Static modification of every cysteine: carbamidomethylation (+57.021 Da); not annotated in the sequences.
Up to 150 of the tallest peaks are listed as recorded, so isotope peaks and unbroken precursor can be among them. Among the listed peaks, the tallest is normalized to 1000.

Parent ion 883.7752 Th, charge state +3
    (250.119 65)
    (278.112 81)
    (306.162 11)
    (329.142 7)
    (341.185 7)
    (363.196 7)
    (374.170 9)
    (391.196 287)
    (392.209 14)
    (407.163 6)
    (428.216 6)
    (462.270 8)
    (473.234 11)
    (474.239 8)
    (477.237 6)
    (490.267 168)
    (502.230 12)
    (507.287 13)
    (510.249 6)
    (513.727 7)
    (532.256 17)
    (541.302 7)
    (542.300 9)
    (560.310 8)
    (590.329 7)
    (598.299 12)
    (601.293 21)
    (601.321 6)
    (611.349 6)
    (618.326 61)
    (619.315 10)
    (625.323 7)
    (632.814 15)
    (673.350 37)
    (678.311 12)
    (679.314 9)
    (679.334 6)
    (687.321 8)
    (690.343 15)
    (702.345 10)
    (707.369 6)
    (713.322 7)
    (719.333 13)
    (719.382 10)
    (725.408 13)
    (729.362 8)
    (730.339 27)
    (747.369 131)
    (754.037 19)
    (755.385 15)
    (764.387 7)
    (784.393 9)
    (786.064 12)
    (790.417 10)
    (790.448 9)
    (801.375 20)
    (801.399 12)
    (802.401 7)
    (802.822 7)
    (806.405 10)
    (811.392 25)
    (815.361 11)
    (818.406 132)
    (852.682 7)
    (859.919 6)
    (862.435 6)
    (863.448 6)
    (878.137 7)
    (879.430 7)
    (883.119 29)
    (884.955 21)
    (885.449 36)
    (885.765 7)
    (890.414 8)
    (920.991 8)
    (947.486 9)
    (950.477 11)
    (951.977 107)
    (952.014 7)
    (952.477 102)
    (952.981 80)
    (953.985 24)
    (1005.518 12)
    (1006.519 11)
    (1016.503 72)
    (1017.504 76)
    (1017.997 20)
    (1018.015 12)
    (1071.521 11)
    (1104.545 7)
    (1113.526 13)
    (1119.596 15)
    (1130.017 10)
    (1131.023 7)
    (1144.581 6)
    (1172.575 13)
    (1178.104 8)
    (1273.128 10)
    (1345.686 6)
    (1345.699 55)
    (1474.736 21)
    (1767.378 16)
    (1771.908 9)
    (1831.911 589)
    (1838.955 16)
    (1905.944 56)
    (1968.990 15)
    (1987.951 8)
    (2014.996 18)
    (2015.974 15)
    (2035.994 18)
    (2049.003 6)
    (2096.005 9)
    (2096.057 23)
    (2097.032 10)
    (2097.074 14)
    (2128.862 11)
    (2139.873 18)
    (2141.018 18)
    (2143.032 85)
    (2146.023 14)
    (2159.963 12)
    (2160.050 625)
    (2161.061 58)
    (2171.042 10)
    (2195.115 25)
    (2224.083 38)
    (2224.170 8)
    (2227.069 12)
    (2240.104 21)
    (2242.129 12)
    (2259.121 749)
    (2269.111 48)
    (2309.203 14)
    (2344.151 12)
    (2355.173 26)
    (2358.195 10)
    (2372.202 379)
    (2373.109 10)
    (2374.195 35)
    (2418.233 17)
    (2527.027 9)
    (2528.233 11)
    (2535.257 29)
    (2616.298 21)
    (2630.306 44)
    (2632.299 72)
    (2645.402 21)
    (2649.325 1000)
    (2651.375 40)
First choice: NYIVQEAPIM[Oxidation]EPELQAKFPEMR
Assignment confidence: 99%
Modified residues: oxidation on M10; Calculated mass: 2648.2978 Da; Mass error: +2.2 ppm; Neutral mass: 2648.304 Da
Annotation: [(306.162, "y2"), (532.256, "y4"), (1119.596, "y9"), (560.310, "y9²⁺"), (1345.699, "y11"), (673.350, "y11²⁺"), (1474.736, "y12"), (811.392, "y13²⁺"), (1831.911, "y15"), (951.977, "y16²⁺"), (1016.503, "y17²⁺"), (2160.050, "y18"), (2259.121, "y19"), (2372.202, "y20"), (2535.257, "y21"), (278.112, "b2"), (391.196, "b3"), (490.267, "b4"), (618.326, "b5"), (747.369, "b6"), (818.406, "b7"), (2344.151, "b20"), (1172.575, "b20²⁺"), (1838.955, "y16-CH4SO"), (2096.057, "y18-CH4SO"), (2143.032, "y18-NH3"), (1071.521, "y18-H2O²⁺"), (2195.115, "y19-CH4SO"), (2355.173, "y20-NH3"), (1178.104, "y20-NH3²⁺"), (374.170, "b3-NH3"), (473.234, "b4-NH3"), (601.293, "b5-NH3"), (729.362, "b6-H2O"), (730.339, "b6-NH3"), (801.375, "b7-NH3"), (250.119, "a2"), (462.270, "a4"), (590.329, "a5"), (2649.325, "prec"), (428.216, "int. VQEA"), (713.322, "int. PIM[Oxidation]EPE"), (952.477, "y16²⁺ 13C"), (952.981, "y16²⁺ 13C2"), (2097.074, "y18-CH4SO 13C"), (2161.061, "y18 13C")]

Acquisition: The sample originates from Chryseobacterium nematophagum. Recorded for this sample: material: culture supernatant (secreted proteins); genotype: wild type; time: overnight culture; extract: TCA precipitation. The enzyme used for digestion was trypsin. Instrument for these spectra: timsTOF HT.